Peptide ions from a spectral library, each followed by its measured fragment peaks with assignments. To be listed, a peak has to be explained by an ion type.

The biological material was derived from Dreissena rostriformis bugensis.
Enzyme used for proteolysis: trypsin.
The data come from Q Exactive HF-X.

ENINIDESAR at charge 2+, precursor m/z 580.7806
102.055 26 a1
175.119 70 y1
200.140 27 internal NI-28
226.083 54 b2-18
228.134 25 internal NI
244.093 65 b2
333.188 29 y3
444.220 57 y4-18
462.231 60 y4
577.255 87 y5
690.341 57 y6
787.353 22 y7-17
804.383 100 y7
917.467 28 y8
Confidence in the match: 99%

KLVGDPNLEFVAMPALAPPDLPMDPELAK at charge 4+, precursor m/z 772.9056
104.053 16 imm M
120.081 63 imm F
129.102 39 y1-18
147.113 14 y1
169.097 45 internal PA
171.113 14 internal VA
227.103 15 internal PE
282.181 46 internal PAL
310.139 51 internal PPD
353.218 29 internal PALA
423.225 35 internal PPDL
450.729 52 y8(2+)
513.302 19 b5
557.326 100 y5
606.833 20 b11(2+)
661.837 94 y12(2+)
672.356 15 y6
724.397 21 b7
803.397 17 y7
900.446 74 y8
966.518 42 b9
1013.530 19 y9
1113.601 34 b10
1225.614 17 y11
1283.682 25 b12
1322.664 38 y12
1415.724 16 y27-17(2+)
Confidence in the match: 99%

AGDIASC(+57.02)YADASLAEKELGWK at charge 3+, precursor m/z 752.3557
129.066 21 b2
129.102 50 y1-18
136.076 60 imm Y
147.113 28 y1
159.091 37 imm W
244.093 100 b3
286.140 19 internal GDI
316.171 34 y2-17
329.182 45 a4
333.191 19 y2
357.178 18 b4
760.434 18 y6
914.437 21 y16(2+)
914.934 26 y16(2+) isotope
960.511 27 y8
1073.588 19 y9
1160.623 21 y10
Confidence in the match: 99%

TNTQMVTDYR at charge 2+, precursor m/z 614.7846
101.071 18 imm Q
136.076 22 imm Y
158.092 22 y1-17
175.119 32 y1
201.123 13 internal VT
212.103 13 internal TQ-18
216.098 34 b2
230.114 10 internal TQ
317.146 10 b3
338.181 100 y2
554.254 20 y4
653.325 30 y5
784.363 53 y6
895.399 13 y7-17
912.425 19 y7
1013.470 29 y8
Confidence in the match: 99%

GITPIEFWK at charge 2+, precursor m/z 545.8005
120.081 27 imm F
129.102 18 y1-18
130.086 11 y1-17
143.118 100 a2
147.112 18 y1
159.092 19 imm W
171.113 73 b2
183.149 32 internal PI-28
211.144 17 internal PI
243.135 7 internal IE
272.160 12 b3
277.118 4 internal EF
333.192 28 y2
334.153 4 internal FW
340.187 26 internal PIE
410.223 38 y6(2+)
441.237 8 internal TPIE
460.748 6 y7(2+)
480.262 27 y3
487.256 24 internal PIEF
591.294 10 y4-18
609.303 27 y4
673.336 6 internal PIEFW
722.388 23 y5
819.439 46 y6
920.485 12 y7
Confidence in the match: 99%